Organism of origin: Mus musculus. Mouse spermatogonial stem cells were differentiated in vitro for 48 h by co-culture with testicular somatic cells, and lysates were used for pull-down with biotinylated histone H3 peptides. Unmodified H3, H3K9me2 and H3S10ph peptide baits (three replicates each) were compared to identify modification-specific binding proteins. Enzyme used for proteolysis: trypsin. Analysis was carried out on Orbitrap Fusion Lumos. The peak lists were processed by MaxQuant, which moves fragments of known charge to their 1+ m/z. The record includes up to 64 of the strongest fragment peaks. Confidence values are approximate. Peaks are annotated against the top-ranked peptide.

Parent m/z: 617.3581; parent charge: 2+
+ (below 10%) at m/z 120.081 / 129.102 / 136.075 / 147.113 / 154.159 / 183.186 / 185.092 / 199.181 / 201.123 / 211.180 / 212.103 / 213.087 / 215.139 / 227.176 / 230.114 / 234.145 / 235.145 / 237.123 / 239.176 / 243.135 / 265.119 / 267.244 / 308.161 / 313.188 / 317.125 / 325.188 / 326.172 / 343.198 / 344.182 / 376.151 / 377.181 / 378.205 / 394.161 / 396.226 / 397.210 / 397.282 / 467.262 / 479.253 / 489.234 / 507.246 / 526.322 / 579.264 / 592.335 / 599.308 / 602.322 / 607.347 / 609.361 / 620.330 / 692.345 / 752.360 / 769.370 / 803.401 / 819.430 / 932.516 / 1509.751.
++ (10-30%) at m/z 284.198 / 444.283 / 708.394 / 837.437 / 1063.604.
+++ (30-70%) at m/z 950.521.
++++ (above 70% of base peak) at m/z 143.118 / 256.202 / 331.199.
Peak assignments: 129.102 y1-H2O, 136.075 Y immonium, 143.118 a1, 147.113 y1, 185.092 PS internal, 199.181 LL-CO internal, 215.139 LE-CO internal, 227.176 LL internal, 234.145 y2, 237.123 TY-CO internal, 243.135 LE internal, 256.202 a2, 265.119 TY internal, 284.198 b2, 313.188 y3-H2O, 326.172 LET-H2O internal, 331.199 y3, 344.182 LET internal, 376.151 ETY-H2O internal, 378.205 TYL internal, 394.161 ETY internal, 397.282 b3, 444.283 y4, 507.246 LETY internal, 526.322 b4, 607.347 y5, 609.361 b5-H2O, 708.394 y6, 819.430 y7-H2O, 837.437 y7, 932.516 y8-H2O, 950.521 y8, 1063.604 y9
Potential peptides:
1. (+57.02)-LLLETYLPSK: 85%
2. something else: 15%
Elemental formula: C58H96N12O17
Cleavages seen: 9 of 9
From protein: Nucleolar protein 56 (Nop56, Q9D6Z1)
Position in protein: 78-87
Taxon: Mus musculus